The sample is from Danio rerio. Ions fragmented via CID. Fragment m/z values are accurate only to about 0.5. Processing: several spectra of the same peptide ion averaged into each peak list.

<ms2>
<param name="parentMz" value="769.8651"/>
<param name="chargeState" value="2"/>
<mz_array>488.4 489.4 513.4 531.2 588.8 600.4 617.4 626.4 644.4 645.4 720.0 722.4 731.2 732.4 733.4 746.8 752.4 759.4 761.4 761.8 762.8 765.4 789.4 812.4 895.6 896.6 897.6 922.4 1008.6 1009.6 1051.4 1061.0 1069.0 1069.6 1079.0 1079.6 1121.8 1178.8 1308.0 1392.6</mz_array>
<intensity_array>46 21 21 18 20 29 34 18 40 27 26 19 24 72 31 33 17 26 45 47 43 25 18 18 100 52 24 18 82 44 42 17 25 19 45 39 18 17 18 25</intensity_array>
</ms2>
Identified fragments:
488.4: y4
489.4: y4 iso1
513.4: b5-18
531.2: b5
600.4: y5-17
617.4: y5
626.4: b6-18
644.4: b6
732.4: y6
733.4: y6 iso1
789.4: b7-18
895.6: y7
896.6: y7 iso1
922.4: b8
1008.6: y8
1009.6: y8 iso1
1051.4: b9
1121.8: y9
1178.8: y10
1392.6: b12
Top hit: AC(+57.02)EGLLYDEPLMK, secure
Calculated monoisotopic mass: 1537.7157 Da | Order not fixed by the main ion series: A1-E3, P10-M12